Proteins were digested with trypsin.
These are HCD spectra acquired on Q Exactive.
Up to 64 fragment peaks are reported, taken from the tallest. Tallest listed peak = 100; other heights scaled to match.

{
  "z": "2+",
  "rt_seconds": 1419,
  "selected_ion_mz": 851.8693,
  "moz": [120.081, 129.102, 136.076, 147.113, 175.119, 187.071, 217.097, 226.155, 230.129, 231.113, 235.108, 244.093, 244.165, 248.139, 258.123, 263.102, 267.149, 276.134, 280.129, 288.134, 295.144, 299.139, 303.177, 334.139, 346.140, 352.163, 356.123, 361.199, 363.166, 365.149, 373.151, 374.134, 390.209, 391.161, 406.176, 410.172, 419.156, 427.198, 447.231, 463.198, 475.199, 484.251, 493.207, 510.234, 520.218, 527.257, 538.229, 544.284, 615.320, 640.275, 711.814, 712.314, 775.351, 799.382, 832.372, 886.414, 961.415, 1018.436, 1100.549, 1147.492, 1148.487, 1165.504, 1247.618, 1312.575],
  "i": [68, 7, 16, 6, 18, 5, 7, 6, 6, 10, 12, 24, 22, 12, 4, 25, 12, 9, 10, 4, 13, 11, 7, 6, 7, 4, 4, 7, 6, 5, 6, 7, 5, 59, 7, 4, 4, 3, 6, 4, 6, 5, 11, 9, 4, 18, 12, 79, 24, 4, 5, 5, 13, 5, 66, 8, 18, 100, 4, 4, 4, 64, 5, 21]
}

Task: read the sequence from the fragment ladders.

The precursor is at m/z 851.8693, its charge is 2+, and its neutral mass is 1701.724 Da.

The y ions, taken from the C-terminus, build up from water plus a proton (19.018):
y1 175.119: +156.101 = R
y2 303.177: +128.058 = Q
y3 390.209: +87.032 = S
y4 447.231: +57.022 = G
y5 544.284: +97.053 = P
y6 615.320: +71.036 = A
y7 775.351: +160.031 = C(+57.02)
y8 832.372: +57.021 = G
y9 961.415: +129.043 = E
y10 1018.436: +57.021 = G
y11 1165.504: +147.068 = F
y12 1312.575: +147.071 = F
Whole peptide (MH+) minus the last y ion: 390.16 = an unassigned stretch

We read the b series from the N-terminus, starting from a proton (1.007):
b2 263.102: +262.095 = a gap that fits D + F, or M + M (order open)
b3 391.161: +128.059 = Q
b4 538.229: +147.068 = F

What the steps support is [gap 262.095]QFFGEGC(cam)APGSQR; they leave the rest open.

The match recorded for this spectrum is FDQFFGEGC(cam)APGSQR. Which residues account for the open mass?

FD accounts for the 262.095 gap (calc. 262.095).
Total: 1701.721 Da calculated, 1701.724 Da from the precursor.

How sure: 0.99
Identified fragments:
m/z 120.081: imm F
m/z 175.119: y1+
m/z 187.071: GE internal
m/z 235.108: a2+
m/z 244.093: DQ internal
m/z 248.139: QF-CO internal
m/z 263.102: b2+
m/z 267.149: FF-CO internal
m/z 276.134: QF internal
m/z 295.144: FF internal
m/z 303.177: y2+
m/z 334.139: FGE internal
m/z 352.163: FFG internal
m/z 363.166: a3+
m/z 373.151: b3-H2O+
m/z 374.134: b3-NH3+
m/z 390.209: y3+
m/z 391.161: b3+
m/z 447.231: y4+
m/z 510.234: a4+
m/z 520.218: b4-H2O+
m/z 527.257: y5-NH3+
m/z 538.229: b4+
m/z 544.284: y5+
m/z 615.320: y6+
m/z 711.814: y13-H2O++
m/z 712.314: y13-H2O++ M+1
m/z 775.351: y7+
m/z 832.372: y8+
m/z 961.415: y9+
m/z 1018.436: y10+
m/z 1147.492: y11-H2O+
m/z 1148.487: y11-NH3+
m/z 1165.504: y11+
m/z 1312.575: y12+